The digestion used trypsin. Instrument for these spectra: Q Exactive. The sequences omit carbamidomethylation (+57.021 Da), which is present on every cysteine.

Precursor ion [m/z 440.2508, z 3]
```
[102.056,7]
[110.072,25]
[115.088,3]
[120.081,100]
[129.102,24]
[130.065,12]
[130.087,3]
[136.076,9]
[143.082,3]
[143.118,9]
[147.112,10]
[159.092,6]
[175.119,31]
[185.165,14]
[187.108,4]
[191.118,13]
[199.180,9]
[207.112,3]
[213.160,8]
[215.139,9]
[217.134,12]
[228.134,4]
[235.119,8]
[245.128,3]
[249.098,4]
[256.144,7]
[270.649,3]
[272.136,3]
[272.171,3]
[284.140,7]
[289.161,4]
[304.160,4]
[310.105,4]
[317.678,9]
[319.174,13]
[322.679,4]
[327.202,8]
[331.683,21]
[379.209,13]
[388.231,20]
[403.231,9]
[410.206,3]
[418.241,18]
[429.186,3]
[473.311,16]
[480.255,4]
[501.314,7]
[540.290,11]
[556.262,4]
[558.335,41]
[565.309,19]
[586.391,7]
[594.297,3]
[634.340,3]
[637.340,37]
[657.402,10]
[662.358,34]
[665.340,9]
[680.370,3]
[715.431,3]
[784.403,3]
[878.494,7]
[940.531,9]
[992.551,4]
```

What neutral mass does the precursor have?
Neutral mass: 1317.731 Da; formula: (m/z − 1.00728) × 3.

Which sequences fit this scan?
{"LQHPWVGIVNR": "almost certain"}

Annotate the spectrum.
558.34  y5
175.12  y1
110.07  imm H
388.23  y3
379.21  b3
657.40  y6
940.53  y8
327.20  internal-IVN
501.31  y4
159.09  imm W
289.16  y2
272.14  y2-NH3

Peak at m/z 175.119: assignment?
That peak, m/z 175.119, is y1: the last residue (R), charge 1+.

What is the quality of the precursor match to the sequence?
The mass error is 0.0 ppm, as the calculated m/z is 440.2508.